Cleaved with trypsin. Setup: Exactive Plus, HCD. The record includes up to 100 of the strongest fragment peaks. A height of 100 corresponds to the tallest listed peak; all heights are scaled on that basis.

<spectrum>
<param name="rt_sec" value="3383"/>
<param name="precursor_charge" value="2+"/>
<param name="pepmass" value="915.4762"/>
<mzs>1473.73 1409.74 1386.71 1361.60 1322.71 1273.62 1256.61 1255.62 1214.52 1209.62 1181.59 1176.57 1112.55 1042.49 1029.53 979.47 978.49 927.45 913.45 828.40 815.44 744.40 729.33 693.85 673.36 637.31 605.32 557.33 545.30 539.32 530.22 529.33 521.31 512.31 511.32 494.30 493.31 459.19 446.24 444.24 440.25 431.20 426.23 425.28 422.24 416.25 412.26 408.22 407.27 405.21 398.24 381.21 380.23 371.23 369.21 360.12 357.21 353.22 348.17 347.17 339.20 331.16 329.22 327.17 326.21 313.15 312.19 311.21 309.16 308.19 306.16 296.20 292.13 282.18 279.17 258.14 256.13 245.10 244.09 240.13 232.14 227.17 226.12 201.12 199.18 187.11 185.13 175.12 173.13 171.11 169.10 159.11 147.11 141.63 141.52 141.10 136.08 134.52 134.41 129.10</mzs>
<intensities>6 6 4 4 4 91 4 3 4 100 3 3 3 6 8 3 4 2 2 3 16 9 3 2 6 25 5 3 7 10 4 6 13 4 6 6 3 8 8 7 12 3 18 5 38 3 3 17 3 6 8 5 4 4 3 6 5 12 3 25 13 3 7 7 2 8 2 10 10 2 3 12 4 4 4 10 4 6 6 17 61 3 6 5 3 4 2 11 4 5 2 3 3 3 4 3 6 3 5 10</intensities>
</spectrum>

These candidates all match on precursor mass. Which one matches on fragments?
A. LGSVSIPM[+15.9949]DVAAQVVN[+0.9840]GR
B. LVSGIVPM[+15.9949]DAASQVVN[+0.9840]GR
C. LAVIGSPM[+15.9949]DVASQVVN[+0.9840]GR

Candidate A: LGSVSIPM[+15.9949]DVAAQVVN[+0.9840]GR.

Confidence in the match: 99%
Fragment assignments:
175.12,y_1
232.14,y_2
347.17,y_3
446.24,y_4
545.30,y_5
673.36,y_6
744.40,y_7
815.44,y_8
1029.53,y_10
1176.57,y_11
1273.62,y_12
637.31,y_12++
1386.71,y_13
693.85,y_13++
1473.73,y_14
171.11,b_2
258.14,b_3
357.21,b_4
444.24,b_5
557.33,b_6
1209.62,y_12-CH4SO
1255.62,y_12-H2O
605.32,y_12-CH4SO++
1322.71,y_13-CH4SO
1409.74,y_14-CH4SO
240.13,b_3-H2O
339.20,b_4-H2O
426.23,b_5-H2O
539.32,b_6-H2O
329.22,a_4
416.25,a_5
529.33,a_6
159.11,int(SV-CO)
169.10,int(SV-H2O)
173.13,int(SI-CO)
187.11,int(SV)
201.12,int(SI)
245.10,int(PM[+15.9949])
331.16,int(GSVS)
360.12,int(PM[+15.9949]D)
398.24,int(AQVV)
459.19,int(PM[+15.9949]DV)
530.22,int(PM[+15.9949]DVA)